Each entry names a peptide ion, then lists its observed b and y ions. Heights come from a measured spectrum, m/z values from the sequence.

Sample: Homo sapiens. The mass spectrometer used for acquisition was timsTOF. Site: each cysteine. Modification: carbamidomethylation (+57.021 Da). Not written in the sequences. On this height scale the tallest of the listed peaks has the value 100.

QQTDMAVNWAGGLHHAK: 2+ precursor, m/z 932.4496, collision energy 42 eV
355.209 60 y3
492.268 100 y4
604.240 35 b5
662.373 38 y6
719.395 56 y7
774.345 32 b7
790.432 88 y8
888.388 39 b8
976.511 58 y9
1074.467 26 b9
1090.554 61 y10
1189.623 81 y11
1202.526 37 b11
1259.547 89 b12
1260.660 38 y12
1391.700 50 y13

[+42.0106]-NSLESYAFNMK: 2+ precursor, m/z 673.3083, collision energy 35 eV
244.093 100 b2
278.153 46 y2
357.177 43 b3
392.196 31 y3
486.219 45 b4
539.265 98 y4
573.251 40 b5
610.302 33 y5
773.365 64 y6
860.397 61 y7
989.440 79 y8
1102.524 24 y9
1199.504 25 b10

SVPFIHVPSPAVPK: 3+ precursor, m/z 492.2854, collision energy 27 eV
244.166 54 y2
343.234 18 y3
348.208 66 y7^2
414.271 36 y4
466.272 47 y9^2
511.324 45 y5
522.814 84 y10^2
596.348 23 y11^2
598.356 62 y6
644.874 74 y12^2
694.408 57 y13^2
695.409 100 y7
794.477 11 y8
931.536 22 y9

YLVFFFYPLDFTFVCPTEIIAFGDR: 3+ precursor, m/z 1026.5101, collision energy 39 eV
376.223 72 b3
565.273 34 y5
639.811 100 y11^2
791.441 30 y7
817.428 25 b6
886.937 61 y15^2
980.492 20 b7
1000.993 87 y17^2
1021.531 20 y9
1118.584 25 y10
1131.051 63 y19^2
1278.119 34 y21^2
1278.615 37 y11
1377.683 49 y12

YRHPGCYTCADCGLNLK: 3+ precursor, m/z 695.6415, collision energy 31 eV
260.197 36 y2
320.172 27 b2
374.240 32 y3
386.171 54 b6^2
457.231 42 b3
467.703 56 b7^2
518.227 84 b8^2
544.345 30 y5
576.263 93 y10^2
598.242 72 b9^2
611.305 51 b5
704.376 66 y6
771.336 36 b6
814.847 28 y14^2
819.403 39 y7
856.342 100 b14^2
890.440 39 y8
913.364 40 b15^2
934.399 28 b7
969.906 60 b16^2
1035.447 64 b8
1050.471 44 y9
1151.518 32 y10

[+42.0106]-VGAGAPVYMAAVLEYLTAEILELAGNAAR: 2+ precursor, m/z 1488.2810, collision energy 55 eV
246.156 75 y2
317.193 85 y3
327.166 74 b4
398.203 86 b5
431.236 72 y4
488.258 75 y5
559.295 55 y6
672.379 50 y7
757.388 55 b8
801.421 66 y8
888.428 84 b9
914.505 85 y9
959.466 45 b10
1027.589 69 y10
1030.503 100 b11
1129.571 77 b12
1156.632 26 y11
1227.669 24 y12
1242.655 41 b13
1328.717 41 y13
1441.801 43 y14
1534.761 46 b15
1604.864 48 y15

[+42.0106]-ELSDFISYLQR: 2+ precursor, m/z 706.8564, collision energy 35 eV
285.145 24 b2
303.178 41 y2
372.177 14 b3
416.262 22 y3
487.203 40 b4
579.325 30 y4
634.272 13 b5
666.357 100 y5
747.356 13 b6
779.441 58 y6
834.388 11 b7
926.509 20 y7
997.451 7 b8
1041.536 32 y8
1110.535 8 b9
1128.568 36 y9
1241.652 15 y10

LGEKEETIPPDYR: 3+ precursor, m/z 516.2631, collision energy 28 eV
324.161 100 y5^2
338.182 66 y2
428.250 29 b4
550.262 93 y4
557.293 81 b5
605.304 42 b11^2
647.315 80 y5
686.336 45 b6
787.383 48 b7
900.467 17 b8

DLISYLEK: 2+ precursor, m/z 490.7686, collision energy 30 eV
229.118 18 b2
276.155 34 y2
389.239 32 y3
429.234 8 b4
552.303 18 y4
639.335 100 y5
705.382 8 b6
752.419 95 y6
865.503 6 y7

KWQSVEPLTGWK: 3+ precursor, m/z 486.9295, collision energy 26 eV
351.203 54 y6^2
390.214 22 y3
428.222 55 b7^2
443.240 20 b3
465.258 25 y8^2
491.261 17 y4
530.272 42 b4
604.345 49 y5
629.341 28 b5
701.398 100 y6
758.383 51 b6
830.441 45 y7

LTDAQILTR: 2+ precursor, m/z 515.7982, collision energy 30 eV
215.139 13 b2
276.167 14 y2
330.166 16 b3
389.251 23 y3
401.203 13 b4
502.335 26 y4
529.262 9 b5
630.393 8 y5
642.346 4 b6
701.430 19 y6
755.430 9 b7
816.457 100 y7
856.477 9 b8
917.505 72 y8

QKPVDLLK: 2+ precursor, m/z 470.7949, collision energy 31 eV
260.197 41 y2
373.281 15 y3
488.308 80 y4
568.309 18 b5
587.376 24 y5
684.429 100 y6

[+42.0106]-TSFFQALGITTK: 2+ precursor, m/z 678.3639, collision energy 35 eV
231.098 37 b2
349.208 56 y3
378.166 65 b3
462.292 25 y4
519.314 58 y5
525.234 27 b4
632.398 25 y6
653.293 66 b5
703.435 100 y7
724.330 43 b6
831.493 39 y8
837.414 31 b7
894.436 45 b8
978.562 99 y9
1108.567 10 b10
1125.630 21 y10
1212.662 23 y11